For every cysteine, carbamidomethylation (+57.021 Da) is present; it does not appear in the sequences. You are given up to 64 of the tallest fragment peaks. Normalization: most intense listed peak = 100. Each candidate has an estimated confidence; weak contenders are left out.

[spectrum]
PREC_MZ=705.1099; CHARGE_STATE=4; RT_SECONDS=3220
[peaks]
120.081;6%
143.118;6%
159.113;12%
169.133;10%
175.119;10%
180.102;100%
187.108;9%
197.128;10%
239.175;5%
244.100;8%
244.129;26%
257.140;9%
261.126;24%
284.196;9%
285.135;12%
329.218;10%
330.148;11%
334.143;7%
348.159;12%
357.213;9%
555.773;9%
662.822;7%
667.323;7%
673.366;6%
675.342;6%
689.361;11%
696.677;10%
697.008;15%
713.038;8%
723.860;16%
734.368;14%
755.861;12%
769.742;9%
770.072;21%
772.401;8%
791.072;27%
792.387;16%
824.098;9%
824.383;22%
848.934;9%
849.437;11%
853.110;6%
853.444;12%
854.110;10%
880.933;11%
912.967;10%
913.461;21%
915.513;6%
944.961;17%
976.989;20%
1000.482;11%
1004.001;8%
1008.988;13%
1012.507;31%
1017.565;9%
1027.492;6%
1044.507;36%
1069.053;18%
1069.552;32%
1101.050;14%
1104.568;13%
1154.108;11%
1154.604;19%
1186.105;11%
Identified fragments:
y1+ +R: 175.12
y9++: 555.77
y11++ +VD: 662.82
y12++ +W: 755.86
y13++ +H: 824.38
y14++ +L: 880.93
y15++ +Q: 944.96
y16++ +Q: 1008.99
y17++ +A: 1044.51
y17+++: 696.68
y18++ +I: 1101.05
y18+++: 734.37
y20++ +GL: 1186.11
y20+++: 791.07
y21+++ +V: 824.10
y22+++ +S: 853.11
b2+ +LM[Oxidation]: 261.13
b3+ +S: 348.16
y12-CH4SO++: 723.86
y13-CH4SO++: 792.39
y14-CH4SO++: 848.93
y15-CH4SO++: 912.97
y16-CH4SO++: 976.99
y16-NH3++: 1000.48
y17-CH4SO++: 1012.51
y18-CH4SO++: 1069.05
y20-CH4SO++: 1154.11
b2-CH4SO+: 197.13
b3-H2O+: 330.15
SVG internal: 244.13
GLI internal: 284.20
M[Oxidation]SV internal: 334.14
SVGL internal: 357.21
immonium F: 120.08
y17+++ iso1: 697.01
y14-CH4SO++ iso1: 849.44
y22+++ iso1: 853.44
y18-CH4SO++ iso1: 1069.55
y20-CH4SO++ iso1: 1154.60
Top candidate: LM[Oxidation]SVGLIAQQLHWVDREPFTGTM[Oxidation]R (secure, 99%)
Modifications: oxidation on M2 and oxidation on M23
Elemental formula: C124H197N35O36S2
Matched intensity: 63%
Bond coverage: 13 of 23
Protein: tRNA-specific 2-thiouridylase MnmA (mnmA, Q8X735)
Protein's organism: Escherichia coli

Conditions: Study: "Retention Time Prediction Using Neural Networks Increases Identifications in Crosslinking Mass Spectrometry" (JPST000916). Sampled organism(s): Escherichia coli. Recorded for this sample: material: Fanconi anaemia monoubiquitin ligase complex; extract: SCX fractionation; fraction: SCX 17. The sample was digested using trypsin. Acquired on Q Exactive.